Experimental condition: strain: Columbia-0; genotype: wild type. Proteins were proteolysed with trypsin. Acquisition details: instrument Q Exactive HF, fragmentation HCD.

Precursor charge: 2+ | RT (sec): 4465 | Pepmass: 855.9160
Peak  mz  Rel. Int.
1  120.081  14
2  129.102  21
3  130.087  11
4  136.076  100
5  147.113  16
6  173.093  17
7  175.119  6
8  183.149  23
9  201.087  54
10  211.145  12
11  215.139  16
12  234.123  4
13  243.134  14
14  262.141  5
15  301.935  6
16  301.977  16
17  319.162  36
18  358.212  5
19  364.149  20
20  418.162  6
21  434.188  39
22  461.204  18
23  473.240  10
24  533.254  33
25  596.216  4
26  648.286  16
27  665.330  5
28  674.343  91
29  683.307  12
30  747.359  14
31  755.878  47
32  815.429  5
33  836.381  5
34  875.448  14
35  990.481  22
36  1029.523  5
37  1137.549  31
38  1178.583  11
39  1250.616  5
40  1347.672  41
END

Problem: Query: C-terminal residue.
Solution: Lysine [K].

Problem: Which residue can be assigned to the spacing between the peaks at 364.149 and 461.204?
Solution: Between the peaks lies a gap of 97.055, matching proline (P), for which the residue mass is 97.053.

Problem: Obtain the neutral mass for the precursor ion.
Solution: The value is 1709.817 Da, the product of (m/z − 1.00728) and 2.

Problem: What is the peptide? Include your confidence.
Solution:
1) AEYPIFDKVDVN(deam)GDK (99%)

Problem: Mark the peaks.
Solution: immonium F 120.081, y1-H2O 129.102, y1-NH3 130.087, immonium Y 136.076, y1 147.113, a2 173.093, PI-CO internal 183.149, b2 201.087, PI internal 211.145, y2 262.141, y3 319.162, PIF internal 358.212, b3 364.149, y4 434.188, b4 461.204, PIFD internal 473.240, y5 533.254, y6 648.286, y12-H2O^2 665.330, y12^2 674.343, y7 747.359, y13^2 755.878, b7 836.381, y8 875.448, y9 990.481, y10 1137.549, b10 1178.583, y11 1250.616, y12 1347.672

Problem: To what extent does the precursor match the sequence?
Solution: Calculated m/z: 855.9147; error: +1.5 ppm.

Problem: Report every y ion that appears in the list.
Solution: y1, y2, y3, y4, y5, y6, y7, y8, y9, y10, y11, y12 and y13.

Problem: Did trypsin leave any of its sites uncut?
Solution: Number missed: 1, directly after K8.

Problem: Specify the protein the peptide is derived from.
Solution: Probable phospholipid hydroperoxide glutathione peroxidase 6, mitochondrial (GPX6, O48646), residues 158 to 172; number of other genes with the same peptide: 3.